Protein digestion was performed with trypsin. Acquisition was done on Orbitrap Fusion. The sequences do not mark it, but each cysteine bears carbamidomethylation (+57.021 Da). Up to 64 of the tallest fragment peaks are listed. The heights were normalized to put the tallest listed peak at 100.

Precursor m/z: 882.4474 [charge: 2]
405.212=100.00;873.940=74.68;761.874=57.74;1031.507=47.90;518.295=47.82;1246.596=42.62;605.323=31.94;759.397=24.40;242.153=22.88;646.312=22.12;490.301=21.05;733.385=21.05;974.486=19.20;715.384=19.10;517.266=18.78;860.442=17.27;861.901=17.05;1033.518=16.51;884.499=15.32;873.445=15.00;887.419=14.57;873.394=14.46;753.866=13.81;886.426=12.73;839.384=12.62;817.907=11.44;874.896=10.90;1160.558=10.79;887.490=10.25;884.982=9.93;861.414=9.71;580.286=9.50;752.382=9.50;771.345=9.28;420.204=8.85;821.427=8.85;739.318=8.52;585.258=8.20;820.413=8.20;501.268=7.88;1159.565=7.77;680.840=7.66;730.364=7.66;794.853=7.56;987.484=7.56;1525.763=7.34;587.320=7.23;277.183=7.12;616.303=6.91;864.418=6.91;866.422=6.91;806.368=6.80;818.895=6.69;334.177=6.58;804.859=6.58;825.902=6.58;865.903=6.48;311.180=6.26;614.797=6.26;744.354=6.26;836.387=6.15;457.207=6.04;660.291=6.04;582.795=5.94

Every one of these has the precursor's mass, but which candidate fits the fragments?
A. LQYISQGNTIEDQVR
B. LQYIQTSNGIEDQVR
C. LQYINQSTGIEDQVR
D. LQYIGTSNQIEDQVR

Pick A, LQYISQGNTIEDQVR.

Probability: 99%
Fragment assignments:
ion	m/z
y4	517.266
y5 +E	646.312
y6 +I	759.397
y7 +T	860.442
y8 +N	974.486
y9 +G	1031.507
y10 +Q	1159.565
y10(2+)	580.286
y11 +S	1246.596
y13(2+) +YI	761.874
y14(2+) +Q	825.902
b3 +LQY	405.212
b4 +I	518.295
b5 +S	605.323
b6 +Q	733.385
y11-18(2+)	614.797
b4-17	501.268
b5-18	587.320
b8-17	887.419
b9-18	987.484
a4	490.301
prec-18(2+)	873.445
prec-17(2+)	873.940